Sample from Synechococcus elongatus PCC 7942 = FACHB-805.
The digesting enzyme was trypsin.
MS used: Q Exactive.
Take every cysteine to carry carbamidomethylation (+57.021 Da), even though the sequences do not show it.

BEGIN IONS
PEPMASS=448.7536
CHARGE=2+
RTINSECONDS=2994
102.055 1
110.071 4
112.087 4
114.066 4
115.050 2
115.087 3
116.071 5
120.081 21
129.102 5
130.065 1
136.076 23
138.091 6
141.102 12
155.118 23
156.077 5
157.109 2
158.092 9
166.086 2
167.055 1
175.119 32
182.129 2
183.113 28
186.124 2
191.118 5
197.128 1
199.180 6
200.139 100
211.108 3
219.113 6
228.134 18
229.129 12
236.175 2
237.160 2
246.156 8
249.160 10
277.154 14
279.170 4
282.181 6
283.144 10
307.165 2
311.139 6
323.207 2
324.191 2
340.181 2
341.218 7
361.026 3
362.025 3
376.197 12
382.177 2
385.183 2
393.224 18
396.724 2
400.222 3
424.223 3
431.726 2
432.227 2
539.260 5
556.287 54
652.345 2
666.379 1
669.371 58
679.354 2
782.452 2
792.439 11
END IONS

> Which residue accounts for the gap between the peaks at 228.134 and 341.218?
Taking the difference yields 113.084, in agreement with leucine or isoleucine (L/I), residue mass 113.084.

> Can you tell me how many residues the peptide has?
A total of 7 residues.

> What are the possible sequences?
NLLYFAR - 99%

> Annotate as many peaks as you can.
m/z 175.12: y1
m/z 246.16: y2
m/z 393.22: y3
m/z 556.29: y4
m/z 669.37: y5
m/z 782.45: y6
m/z 228.13: b2
m/z 341.22: b3
m/z 157.11: y1-H2O
m/z 158.09: y1-NH3
m/z 229.13: y2-NH3
m/z 376.20: y3-NH3
m/z 539.26: y4-NH3
m/z 652.35: y5-NH3
m/z 211.11: b2-NH3
m/z 323.21: b3-H2O
m/z 324.19: b3-NH3
m/z 200.14: a2
m/z 191.12: internal-FA-CO
m/z 219.11: internal-FA
m/z 249.16: internal-LY-CO
m/z 277.15: internal-LY
m/z 283.14: internal-YF-CO
m/z 311.14: internal-YF
m/z 382.18: internal-YFA
m/z 424.22: internal-LYF
m/z 112.09: R-NH3 immonium
m/z 120.08: F immonium
m/z 136.08: Y immonium

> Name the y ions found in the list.
y1, y2, y3, y4, y5 and y6.

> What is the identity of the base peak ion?
Ion a2 is the peak at m/z 200.139: the first 2 residues (NL), charge 1+, minus CO.

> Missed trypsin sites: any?
The peptide contains none.

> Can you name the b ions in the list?
b2 and b3.